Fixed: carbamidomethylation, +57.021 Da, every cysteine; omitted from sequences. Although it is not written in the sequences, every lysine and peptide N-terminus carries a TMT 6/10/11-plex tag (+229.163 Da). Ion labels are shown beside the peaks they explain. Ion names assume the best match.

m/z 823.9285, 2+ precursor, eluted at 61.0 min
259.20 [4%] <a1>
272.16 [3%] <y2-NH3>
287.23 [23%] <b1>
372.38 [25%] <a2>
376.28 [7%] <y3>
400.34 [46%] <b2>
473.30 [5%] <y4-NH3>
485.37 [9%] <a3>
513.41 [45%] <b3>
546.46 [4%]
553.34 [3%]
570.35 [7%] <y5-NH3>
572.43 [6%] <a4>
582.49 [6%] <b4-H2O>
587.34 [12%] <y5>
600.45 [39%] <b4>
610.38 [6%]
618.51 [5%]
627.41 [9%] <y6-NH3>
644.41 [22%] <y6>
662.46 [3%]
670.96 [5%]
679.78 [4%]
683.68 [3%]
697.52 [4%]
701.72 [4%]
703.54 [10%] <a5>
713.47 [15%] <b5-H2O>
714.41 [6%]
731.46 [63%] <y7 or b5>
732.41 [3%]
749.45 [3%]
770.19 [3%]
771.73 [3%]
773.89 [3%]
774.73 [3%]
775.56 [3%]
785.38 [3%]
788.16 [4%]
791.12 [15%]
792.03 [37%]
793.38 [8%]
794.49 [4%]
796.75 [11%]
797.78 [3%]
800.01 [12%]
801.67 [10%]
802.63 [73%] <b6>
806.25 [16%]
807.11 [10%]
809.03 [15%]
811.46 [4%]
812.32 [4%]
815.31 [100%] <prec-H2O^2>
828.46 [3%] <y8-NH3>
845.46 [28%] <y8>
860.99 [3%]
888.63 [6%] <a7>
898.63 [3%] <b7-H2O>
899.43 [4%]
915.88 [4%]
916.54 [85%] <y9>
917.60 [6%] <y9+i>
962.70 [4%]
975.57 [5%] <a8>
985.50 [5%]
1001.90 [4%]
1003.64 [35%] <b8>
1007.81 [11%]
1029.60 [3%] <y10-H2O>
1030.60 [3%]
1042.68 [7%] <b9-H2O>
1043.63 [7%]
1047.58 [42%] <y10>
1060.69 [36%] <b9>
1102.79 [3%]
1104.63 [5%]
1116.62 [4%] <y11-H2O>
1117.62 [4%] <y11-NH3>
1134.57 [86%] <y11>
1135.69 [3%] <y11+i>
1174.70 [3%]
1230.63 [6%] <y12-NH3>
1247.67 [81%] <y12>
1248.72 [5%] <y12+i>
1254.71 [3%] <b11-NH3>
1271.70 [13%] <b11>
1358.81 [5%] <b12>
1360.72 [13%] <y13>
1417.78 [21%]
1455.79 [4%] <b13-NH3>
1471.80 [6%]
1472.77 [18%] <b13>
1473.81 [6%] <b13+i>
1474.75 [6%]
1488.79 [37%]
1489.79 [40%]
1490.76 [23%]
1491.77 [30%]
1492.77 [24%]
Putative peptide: GILSMANSGPNSNR
Confidence in the match: very strong
Modified residues: only the fixed ones
Elemental formula: C64[13C]4H116N21[15N]O23S
Precursor mass error: +0.9 ppm
Explained intensity: 69%
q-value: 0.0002
Source protein: RING-type E3 ubiquitin-protein ligase PPIL2 (PPIL2, Q13356)
Position in protein: 364-377
Protein's organism: Homo sapiens
Measured neutral mass: 1645.842 Da

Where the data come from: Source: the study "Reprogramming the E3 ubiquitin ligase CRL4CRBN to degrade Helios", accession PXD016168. The sample was sourced from Homo sapiens. Recorded for this sample: run type: fraction series; strain: Jurkat; material: cells; health: T-cell acute lymphoblastic leukemia cell line; time: 4 hours; tmt channels: vehicle (DMSO) x3, ALV1 1 µM, ALV2 1 µM; fraction: 15. Digestion enzyme: trypsin. Spectra from Orbitrap Fusion Lumos, fragmentation method CID. Fragment masses are of low resolution, good to about 0.5 m/z.